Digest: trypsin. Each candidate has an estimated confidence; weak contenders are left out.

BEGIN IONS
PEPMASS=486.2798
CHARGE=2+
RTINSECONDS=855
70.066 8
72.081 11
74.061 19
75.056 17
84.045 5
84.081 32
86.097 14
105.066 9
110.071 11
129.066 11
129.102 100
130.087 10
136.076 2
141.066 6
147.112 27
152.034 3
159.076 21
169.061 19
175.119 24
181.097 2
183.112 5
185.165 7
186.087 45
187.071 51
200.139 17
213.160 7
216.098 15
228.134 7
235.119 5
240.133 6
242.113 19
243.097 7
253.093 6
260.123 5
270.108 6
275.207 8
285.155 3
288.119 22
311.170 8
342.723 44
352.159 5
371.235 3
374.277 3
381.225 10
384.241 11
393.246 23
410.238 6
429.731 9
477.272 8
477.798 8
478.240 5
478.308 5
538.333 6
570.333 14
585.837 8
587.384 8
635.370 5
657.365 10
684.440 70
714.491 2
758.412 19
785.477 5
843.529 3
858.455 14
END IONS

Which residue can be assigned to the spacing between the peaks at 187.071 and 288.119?
Peak-to-peak difference 101.048; matches threonine (T), residue mass 101.048.

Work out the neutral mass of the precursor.
970.545 Da, calculated as (m/z − 1.00728) × 2.

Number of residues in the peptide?
It has 10 residues.

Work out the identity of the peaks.
147.112 y1 +K, 275.207 y2 +K, 374.277 y3 +V, 587.384 y6 +GGV, 684.440 y7 +P, 342.723 y7++, 393.246 y8++ +T, 187.071 b2 +DA, 288.119 b3 +T, 129.102 y1-H2O, 130.087 y1-NH3, 384.241 y8-H2O++, 169.061 b2-H2O, 270.108 b3-H2O, 159.076 a2, 260.123 a3, 477.272 prec-H2O++, 311.170 internal-PGGV, 410.238 internal-PGGVV, 538.333 internal-PGGVVK, 70.066 imm P, 72.081 imm V, 74.061 imm T, 84.081 imm K-NH3

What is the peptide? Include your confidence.
DATPGGVVKK (confident)